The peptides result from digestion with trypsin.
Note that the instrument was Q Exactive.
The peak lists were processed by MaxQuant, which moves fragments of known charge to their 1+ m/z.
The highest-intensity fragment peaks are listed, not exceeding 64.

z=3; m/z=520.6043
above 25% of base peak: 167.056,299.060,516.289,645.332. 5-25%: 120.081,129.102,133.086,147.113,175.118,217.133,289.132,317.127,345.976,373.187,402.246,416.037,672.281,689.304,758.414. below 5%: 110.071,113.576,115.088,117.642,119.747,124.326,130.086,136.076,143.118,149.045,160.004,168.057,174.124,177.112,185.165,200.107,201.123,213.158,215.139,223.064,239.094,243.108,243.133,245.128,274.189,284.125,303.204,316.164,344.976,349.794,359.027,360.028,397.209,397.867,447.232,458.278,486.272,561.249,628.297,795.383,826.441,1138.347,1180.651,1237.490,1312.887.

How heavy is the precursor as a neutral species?
1558.791 Da; that is (m/z − 1.00728) times 3.

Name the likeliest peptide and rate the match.
(+57.02)-VC(+57.02)PFAGILENGAVR (very likely, 90%)

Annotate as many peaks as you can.
120.081 is immonium F, 129.102 is a1, 175.118 is y1, 243.108 is NGA internal, 274.189 is y2, 289.132 is a2, 316.164 is PFA internal, 317.127 is b2, 373.187 is PFAG internal, 402.246 is y4, 486.272 is PFAGI internal, 516.289 is y5, 561.249 is b4, 628.297 is y6-NH3, 645.332 is y6, 689.304 is b6, 758.414 is y7

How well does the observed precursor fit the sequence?
Computed m/z 520.6048, giving -1.0 ppm error.

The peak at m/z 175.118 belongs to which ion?
m/z 175.118 = y1; the last residue (R), charge 1+.

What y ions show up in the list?
y1, y2, y4, y5, y6 and y7.